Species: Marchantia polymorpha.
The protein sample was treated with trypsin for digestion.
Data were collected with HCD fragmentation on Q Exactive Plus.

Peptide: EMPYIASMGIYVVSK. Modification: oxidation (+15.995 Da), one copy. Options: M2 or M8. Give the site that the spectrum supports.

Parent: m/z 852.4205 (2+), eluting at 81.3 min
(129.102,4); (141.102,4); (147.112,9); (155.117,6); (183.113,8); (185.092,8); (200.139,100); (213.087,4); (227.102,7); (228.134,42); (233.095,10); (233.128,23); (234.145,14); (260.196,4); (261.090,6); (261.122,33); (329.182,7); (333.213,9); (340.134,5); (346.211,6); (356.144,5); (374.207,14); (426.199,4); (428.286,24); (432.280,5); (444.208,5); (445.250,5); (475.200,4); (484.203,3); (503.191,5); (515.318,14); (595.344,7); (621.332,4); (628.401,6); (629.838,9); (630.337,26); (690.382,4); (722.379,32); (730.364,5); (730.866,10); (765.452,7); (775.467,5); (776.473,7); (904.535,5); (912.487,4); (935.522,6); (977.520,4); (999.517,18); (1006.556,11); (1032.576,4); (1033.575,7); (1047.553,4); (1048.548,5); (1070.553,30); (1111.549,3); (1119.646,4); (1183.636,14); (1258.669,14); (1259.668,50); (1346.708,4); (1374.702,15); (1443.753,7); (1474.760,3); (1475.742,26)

Checked against y13++ at 722.379, y9 at 999.517 and y10 at 1070.553: M8 fits, no fit for M2. So it is M8: EMPYIASM(ox)GIYVVSK.

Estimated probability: 99%
Peak labels: 722.379 [y13++] | 1070.553 [y10] | 999.517 [y9] | 374.207 [internal PYI] | 1183.636 [y11] | 234.145 [y2] | 1006.556 [y10-CH4SO] | 233.095 [a2] | 147.112 [y1] | 333.213 [y3] | 595.344 [y5] | 1443.753 [y13] | 765.452 [y7] | 935.522 [y9-CH4SO] | 261.090 [b2] | 340.134 [b3-H2O] | 503.191 [b4-H2O] | 432.280 [y4] | 1119.646 [y11-CH4SO] | 1346.708 [y12] | 129.102 [y1-H2O] | 912.487 [y8] | 690.382 [y13-CH4SO++]
Apparently also in the isolation window: NITDPEEQFLSPAIK (2+), giving 228.134 [b2] | 260.196 [y2] | 329.182 [b3] | 428.286 [y4] | 444.208 [b4] | 515.318 [y5] | 628.401 [y6] | 775.467 [y7] | 1032.576 [y9] | 1258.669 [y11]